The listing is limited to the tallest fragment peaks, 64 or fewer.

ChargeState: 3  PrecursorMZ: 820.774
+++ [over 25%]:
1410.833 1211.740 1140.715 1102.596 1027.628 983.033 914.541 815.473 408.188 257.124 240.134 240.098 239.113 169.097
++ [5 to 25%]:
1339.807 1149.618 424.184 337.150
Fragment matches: 169.10 -> internal PA; 239.11 -> b2-18; 240.10 -> b2-17; 240.13 -> internal PAA; 257.12 -> b2; 337.15 -> b3-17; 408.19 -> b4-17; 424.18 -> internal PYY; 815.47 -> y7; 914.54 -> y8; 983.03 -> y17^2; 1027.63 -> y9; 1102.60 -> y20^2; 1140.72 -> y10; 1211.74 -> y11; 1339.81 -> y12; 1410.83 -> y13
Candidate: QQPAAPYYMAQAILVQEAAIKR - about even, 60%; or QQPAAPYYMAQAILVQEAALKR - less likely, 25%
The sequence fits with Ile and with Leu.

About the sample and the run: The sample was obtained from Pseudomonas putida KT2440. Sample details: strain: PaW85 (KT2440 isogenic); material: whole cells; genotype: rluA deletion; medium: M9 glucose + casamino acids; time: mid-log phase. Proteolytic enzyme: trypsin. Data acquired on LTQ Orbitrap XL.